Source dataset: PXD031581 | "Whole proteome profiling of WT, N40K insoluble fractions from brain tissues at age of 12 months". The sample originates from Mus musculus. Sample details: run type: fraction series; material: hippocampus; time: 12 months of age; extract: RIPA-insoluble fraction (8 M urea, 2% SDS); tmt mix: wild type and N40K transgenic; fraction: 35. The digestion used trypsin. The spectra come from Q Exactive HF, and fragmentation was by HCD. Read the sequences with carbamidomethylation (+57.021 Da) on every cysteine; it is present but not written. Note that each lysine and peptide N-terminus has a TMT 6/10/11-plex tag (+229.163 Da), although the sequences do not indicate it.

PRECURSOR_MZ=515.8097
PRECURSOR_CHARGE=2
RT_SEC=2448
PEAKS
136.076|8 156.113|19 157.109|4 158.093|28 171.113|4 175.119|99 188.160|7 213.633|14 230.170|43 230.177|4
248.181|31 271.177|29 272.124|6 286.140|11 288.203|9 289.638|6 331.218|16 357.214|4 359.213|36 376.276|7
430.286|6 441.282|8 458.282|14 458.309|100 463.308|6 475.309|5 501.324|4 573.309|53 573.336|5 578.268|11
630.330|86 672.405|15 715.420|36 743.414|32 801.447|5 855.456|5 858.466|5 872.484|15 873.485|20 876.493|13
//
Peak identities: {"y1-H2O": 157.109, "y1-NH3": 158.093, "int. GL": 171.113, "y1": 175.119, "cleaved tag": 230.170, "y2-NH3": 271.177, "int. VDG": 272.124, "int. DGL": 286.140, "y2": 288.203, "a1": 331.218, "b1": 359.213, "a2": 430.286, "y4-NH3": 441.282, "b2": 458.282, "y4": 458.309, "b3": 573.309, "y5": 573.336, "b4": 630.330, "y6": 672.405, "a5": 715.420, "b5": 743.414}
Best hit: EVDGLLR 0.98
Backbone bonds with an ion: 6 of 6 | Order taken from the database: none